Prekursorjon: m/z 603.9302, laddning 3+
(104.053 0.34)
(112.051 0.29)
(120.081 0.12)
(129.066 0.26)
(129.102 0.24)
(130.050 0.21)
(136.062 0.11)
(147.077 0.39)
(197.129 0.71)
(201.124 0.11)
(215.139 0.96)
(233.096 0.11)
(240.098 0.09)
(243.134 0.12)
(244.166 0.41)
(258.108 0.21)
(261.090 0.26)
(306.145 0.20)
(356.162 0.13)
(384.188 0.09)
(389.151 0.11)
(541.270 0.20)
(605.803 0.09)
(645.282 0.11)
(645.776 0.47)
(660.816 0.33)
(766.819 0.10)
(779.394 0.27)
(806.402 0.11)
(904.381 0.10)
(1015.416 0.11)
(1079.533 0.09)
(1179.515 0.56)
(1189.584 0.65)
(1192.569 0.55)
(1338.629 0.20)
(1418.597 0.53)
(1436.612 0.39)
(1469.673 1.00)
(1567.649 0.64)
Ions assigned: {"1469.673": "y12-H3PO4", "215.139": "a2", "1567.649": "y12", "1179.515": "y9", "1418.597": "y11-H2O", "645.776": "y10-NH3(2+)", "244.166": "y2", "1436.612": "y11", "104.053": "M immonium", "261.090": "internal ME", "129.102": "y1-H2O", "258.108": "internal EQ", "541.270": "y9-H3PO4(2+)", "1338.629": "y11-H3PO4", "356.162": "b3-H2O", "243.134": "b2", "120.081": "F immonium", "1015.416": "y8-NH3", "233.096": "internal ME-CO", "806.402": "y7-H3PO4", "389.151": "internal MEQ", "645.282": "y10-H2O(2+)", "904.381": "y7", "240.098": "internal EQ-H2O"}
Proposed peptide: EIMEQFQDSKYS(+79.97)PK
P(correct): 0.75
Next best: EIMEQFQDS(+79.97)KYSPK (0.15)
Observed mass: 1808.769 Da

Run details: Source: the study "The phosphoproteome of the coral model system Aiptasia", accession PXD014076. This sample is of Exaiptasia diaphana origin. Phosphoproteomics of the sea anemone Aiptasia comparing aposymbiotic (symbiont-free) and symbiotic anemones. Sample details: material: whole anemones; extract: TiO2 phosphopeptide enrichment after high pH fractionation. The protease here was trypsin. Note that fragments of known charge are reported as if singly charged.